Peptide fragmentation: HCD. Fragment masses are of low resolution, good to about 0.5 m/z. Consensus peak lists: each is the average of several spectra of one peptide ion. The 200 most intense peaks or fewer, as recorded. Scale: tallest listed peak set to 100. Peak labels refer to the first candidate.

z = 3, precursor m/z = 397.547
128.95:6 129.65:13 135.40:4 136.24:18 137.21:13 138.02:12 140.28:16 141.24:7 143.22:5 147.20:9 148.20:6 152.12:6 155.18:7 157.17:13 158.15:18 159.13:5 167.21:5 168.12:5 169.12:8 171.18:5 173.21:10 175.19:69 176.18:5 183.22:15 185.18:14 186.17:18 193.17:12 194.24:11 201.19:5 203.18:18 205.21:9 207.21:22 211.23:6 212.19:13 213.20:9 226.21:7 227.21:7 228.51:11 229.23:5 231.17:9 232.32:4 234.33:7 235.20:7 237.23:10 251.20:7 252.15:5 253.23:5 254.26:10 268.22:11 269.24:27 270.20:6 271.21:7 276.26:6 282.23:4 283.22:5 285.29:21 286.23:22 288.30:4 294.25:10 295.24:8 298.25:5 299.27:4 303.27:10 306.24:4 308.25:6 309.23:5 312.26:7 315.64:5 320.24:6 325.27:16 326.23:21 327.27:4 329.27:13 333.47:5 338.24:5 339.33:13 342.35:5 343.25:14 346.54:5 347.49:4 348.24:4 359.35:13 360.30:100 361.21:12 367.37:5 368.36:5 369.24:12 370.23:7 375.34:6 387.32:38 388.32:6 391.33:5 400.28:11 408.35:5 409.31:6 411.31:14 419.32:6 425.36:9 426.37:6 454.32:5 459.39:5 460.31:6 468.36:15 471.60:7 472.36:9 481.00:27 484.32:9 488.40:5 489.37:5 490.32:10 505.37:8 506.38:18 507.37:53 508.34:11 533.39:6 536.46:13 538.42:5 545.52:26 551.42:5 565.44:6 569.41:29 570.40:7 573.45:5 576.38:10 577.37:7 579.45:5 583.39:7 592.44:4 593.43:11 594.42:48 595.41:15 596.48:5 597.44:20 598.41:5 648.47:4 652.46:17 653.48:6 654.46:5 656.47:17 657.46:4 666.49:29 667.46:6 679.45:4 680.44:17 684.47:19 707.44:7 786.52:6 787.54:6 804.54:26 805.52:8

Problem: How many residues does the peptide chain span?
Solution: 10 residues long.

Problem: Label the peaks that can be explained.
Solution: 157.17 = y1-H2O+, 158.15 = y1-NH3+, 175.19 = y1+, 203.18 = a2+, 231.17 = b2+, 285.29 = y2-H2O+, 286.23 = y2-NH3+, 303.27 = y2+, 360.30 = y3+, 361.21 = y3+ 13C, 369.24 = b3-H2O+, 387.32 = b3+, 388.32 = b3+ 13C, 481.00 = y8++, 484.32 = b4+, 490.32 = y4-NH3+, 507.37 = y4+, 508.34 = y4+ 13C, 545.52 = y9++, 594.42 = y5+, 595.41 = y5+ 13C, 597.44 = b5+, 598.41 = b5+ 13C, 666.49 = b6-H2O+, 684.47 = b6+, 707.44 = y6+, 804.54 = y7+, 805.52 = y7+ 13C

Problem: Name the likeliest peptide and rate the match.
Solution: TERPLSFGQR (very high, 99%)

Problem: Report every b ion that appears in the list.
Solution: b2, b3, b4, b5 and b6.

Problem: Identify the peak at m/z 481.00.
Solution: m/z 481.00 is identified as y8++, representing the last 8 residues (RPLSFGQR), charge 2+.

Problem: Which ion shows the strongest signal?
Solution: m/z 360.30 corresponds to y3+, i.e. the last 3 residues (GQR), charge 1+.

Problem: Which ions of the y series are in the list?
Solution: y1, y2, y3, y4, y5, y6, y7, y8 and y9.